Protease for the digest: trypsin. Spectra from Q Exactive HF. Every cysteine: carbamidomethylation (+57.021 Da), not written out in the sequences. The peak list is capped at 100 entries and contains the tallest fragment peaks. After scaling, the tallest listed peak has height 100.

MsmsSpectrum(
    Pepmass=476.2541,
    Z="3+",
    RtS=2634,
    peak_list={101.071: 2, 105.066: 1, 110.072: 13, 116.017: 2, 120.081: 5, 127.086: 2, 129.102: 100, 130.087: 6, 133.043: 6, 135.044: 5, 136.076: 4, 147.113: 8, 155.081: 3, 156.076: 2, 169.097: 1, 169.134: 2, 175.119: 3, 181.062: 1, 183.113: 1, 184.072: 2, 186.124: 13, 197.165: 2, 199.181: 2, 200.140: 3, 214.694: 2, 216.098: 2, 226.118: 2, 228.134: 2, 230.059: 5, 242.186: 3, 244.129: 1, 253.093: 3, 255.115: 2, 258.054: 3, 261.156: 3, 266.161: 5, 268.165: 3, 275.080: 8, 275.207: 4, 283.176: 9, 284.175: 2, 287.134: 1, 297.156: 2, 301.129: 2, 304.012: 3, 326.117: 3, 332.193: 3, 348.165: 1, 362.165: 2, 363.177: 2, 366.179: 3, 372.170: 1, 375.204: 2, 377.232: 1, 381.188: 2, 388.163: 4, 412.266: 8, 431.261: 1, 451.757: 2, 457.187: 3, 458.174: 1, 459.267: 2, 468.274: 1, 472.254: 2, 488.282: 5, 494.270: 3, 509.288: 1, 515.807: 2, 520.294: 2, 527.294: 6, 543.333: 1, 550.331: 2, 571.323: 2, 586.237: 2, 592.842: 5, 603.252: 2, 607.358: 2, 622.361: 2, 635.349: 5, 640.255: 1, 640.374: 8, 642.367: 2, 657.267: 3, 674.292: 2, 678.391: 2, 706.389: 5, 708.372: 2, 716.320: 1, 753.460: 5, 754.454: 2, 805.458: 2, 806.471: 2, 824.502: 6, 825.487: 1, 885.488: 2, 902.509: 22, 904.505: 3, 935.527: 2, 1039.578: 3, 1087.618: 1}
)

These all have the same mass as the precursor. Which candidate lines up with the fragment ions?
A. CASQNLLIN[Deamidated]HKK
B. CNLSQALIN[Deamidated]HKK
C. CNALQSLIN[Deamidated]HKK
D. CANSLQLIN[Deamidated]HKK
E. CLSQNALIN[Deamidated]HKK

B, CNLSQALIN[Deamidated]HKK.

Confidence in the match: firm, 99%
Labelled peaks:
imm Q	101.071
imm H	110.072
y1-H2O+	129.102
y1-NH3+	130.087
a1+	133.043
y1+	147.113
b2-NH3+	258.054
b2+	275.080
y2+	275.207
internal-SQA	287.134
internal-IN[Deamidated]H	366.179
y6++	377.232
internal-N[Deamidated]HK	381.188
b3+	388.163
y3+	412.266
b4-H2O+	457.187
b4-NH3+	458.174
y8-NH3++	468.274
internal-IN[Deamidated]HK	494.270
y9++	520.294
y4+	527.294
b5-NH3+	586.237
b5+	603.252
y5+	640.374
b6-NH3+	657.267
b6+	674.292
y6+	753.460
y7+	824.502
y8-NH3+	935.527
y9+	1039.578